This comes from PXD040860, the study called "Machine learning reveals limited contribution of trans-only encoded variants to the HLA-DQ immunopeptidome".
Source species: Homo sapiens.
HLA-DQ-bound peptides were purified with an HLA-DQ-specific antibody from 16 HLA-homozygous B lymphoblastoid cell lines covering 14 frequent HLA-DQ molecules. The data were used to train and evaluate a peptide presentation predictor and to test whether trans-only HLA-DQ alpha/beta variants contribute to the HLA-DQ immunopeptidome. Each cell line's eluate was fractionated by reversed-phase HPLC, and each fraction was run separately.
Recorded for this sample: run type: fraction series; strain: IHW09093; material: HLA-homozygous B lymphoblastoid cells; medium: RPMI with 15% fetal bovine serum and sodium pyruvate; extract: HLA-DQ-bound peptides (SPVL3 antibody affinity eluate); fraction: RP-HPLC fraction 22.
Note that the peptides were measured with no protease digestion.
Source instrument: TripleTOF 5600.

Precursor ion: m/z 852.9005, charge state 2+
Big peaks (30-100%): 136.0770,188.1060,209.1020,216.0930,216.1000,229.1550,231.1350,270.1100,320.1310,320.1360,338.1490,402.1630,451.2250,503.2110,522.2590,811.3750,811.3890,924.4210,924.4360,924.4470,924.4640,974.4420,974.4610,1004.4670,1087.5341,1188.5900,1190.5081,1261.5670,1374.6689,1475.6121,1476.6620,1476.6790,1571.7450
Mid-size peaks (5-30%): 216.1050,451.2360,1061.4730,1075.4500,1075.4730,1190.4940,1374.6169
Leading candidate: NTGETYTCVVAHEALP
Confidence: strong, 90%
Could also be: none found
PTMs: none
Formula: C73H113N19O26S
Matched intensity: 26%
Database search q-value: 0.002
Neutral mass: 1703.786 Da
Stretches of unproven order: N1-T2, G3-E4, Y6-A14, L15-P16
Marked peaks:
* 136.0770 = immonium Y
* 188.1060 = a2
* 216.1000 = b2
* 229.1550 = y2
* 320.1360 = internal AHE-H2O
* 338.1490 = internal AHE
* 402.1630 = b4
* 451.2360 = internal HEAL
* 503.2110 = b5